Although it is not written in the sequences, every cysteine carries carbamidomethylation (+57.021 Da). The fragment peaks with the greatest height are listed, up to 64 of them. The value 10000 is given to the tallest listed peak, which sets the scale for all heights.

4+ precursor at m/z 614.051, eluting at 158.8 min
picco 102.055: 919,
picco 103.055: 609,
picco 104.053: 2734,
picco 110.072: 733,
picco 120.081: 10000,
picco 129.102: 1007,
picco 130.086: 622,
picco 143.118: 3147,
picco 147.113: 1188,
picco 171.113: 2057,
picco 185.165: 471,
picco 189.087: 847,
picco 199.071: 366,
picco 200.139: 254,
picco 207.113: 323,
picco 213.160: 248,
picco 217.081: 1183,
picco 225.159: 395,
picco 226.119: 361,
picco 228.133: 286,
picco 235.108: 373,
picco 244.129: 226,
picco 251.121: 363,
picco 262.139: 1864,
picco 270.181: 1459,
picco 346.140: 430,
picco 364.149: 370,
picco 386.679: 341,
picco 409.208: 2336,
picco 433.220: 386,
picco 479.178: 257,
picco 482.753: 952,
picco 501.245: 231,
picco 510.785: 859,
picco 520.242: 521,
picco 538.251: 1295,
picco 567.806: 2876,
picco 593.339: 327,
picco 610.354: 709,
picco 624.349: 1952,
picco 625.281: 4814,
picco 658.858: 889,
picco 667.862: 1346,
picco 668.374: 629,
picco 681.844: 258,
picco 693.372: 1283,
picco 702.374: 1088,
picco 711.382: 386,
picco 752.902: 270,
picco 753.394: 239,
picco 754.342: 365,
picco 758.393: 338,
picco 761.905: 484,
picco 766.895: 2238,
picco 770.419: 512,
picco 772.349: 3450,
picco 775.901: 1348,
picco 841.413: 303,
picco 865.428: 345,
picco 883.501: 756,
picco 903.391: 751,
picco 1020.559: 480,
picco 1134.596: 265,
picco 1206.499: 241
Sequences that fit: {"AVVLSHYIHNLSSEMFSEFDK": 0.99}
Backbone bonds with an ion: 16 of 20
Protein's organism: Homo sapiens
Stretches of unproven order: A1-V2, L4-Y7
Fragment assignments:
picco 102.055: 919 <imm. E>,
picco 103.055: 609 <?>,
picco 104.053: 2734 <imm. M>,
picco 110.072: 733 <imm. H>,
picco 120.081: 10000 <imm. F>,
picco 129.102: 1007 <y1-H2O>,
picco 130.086: 622 <y1-NH3>,
picco 143.118: 3147 <a2>,
picco 147.113: 1188 <y1>,
picco 171.113: 2057 <b2>,
picco 185.165: 471 <int. VL-CO>,
picco 189.087: 847 <int. SE-CO>,
picco 199.071: 366 <int. SE-H2O>,
picco 200.139: 254 <int. NL-CO>,
picco 207.113: 323 <int. FS-CO>,
picco 213.160: 248 <int. VL>,
picco 217.081: 1183 <int. SE>,
picco 225.159: 395 <?>,
picco 226.119: 361 <?>,
picco 228.133: 286 <int. NL>,
picco 235.108: 373 <int. FS>,
picco 244.129: 226 <y2-H2O>,
picco 251.121: 363 <?>,
picco 262.139: 1864 <y2>,
picco 270.181: 1459 <b3>,
picco 346.140: 430 <int. FSE-H2O>,
picco 364.149: 370 <int. FSE>,
picco 386.679: 341 <y6^2>,
picco 409.208: 2336 <y3>,
picco 433.220: 386 <?>,
picco 479.178: 257 <int. SEFD>,
picco 482.753: 952 <?>,
picco 501.245: 231 <int. LSHY>,
picco 510.785: 859 <b9^2>,
picco 520.242: 521 <y4-H2O>,
picco 538.251: 1295 <y4>,
picco 567.806: 2876 <b10^2>,
picco 593.339: 327 <?>,
picco 610.354: 709 <?>,
picco 624.349: 1952 <b11^2>,
picco 625.281: 4814 <y5>,
picco 658.858: 889 <b12-H2O^2>,
picco 667.862: 1346 <b12^2>,
picco 668.374: 629 <?>,
picco 681.844: 258 <?>,
picco 693.372: 1283 <?>,
picco 702.374: 1088 <b13-H2O^2>,
picco 711.382: 386 <b13^2>,
picco 752.902: 270 <?>,
picco 753.394: 239 <?>,
picco 754.342: 365 <y6-H2O>,
picco 758.393: 338 <?>,
picco 761.905: 484 <?>,
picco 766.895: 2238 <b14-H2O^2>,
picco 770.419: 512 <b7>,
picco 772.349: 3450 <y6>,
picco 775.901: 1348 <b14^2>,
picco 841.413: 303 <?>,
picco 865.428: 345 <?>,
picco 883.501: 756 <b8>,
picco 903.391: 751 <y7>,
picco 1020.559: 480 <b9>,
picco 1134.596: 265 <b10>,
picco 1206.499: 241 <y10>

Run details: The sample was taken from Homo sapiens. Sample conditions: material: tumor tissue; clinical group: adamantinomatous craniopharyngioma. Protein cleavage by trypsin. Measured on Q Exactive Plus (HCD).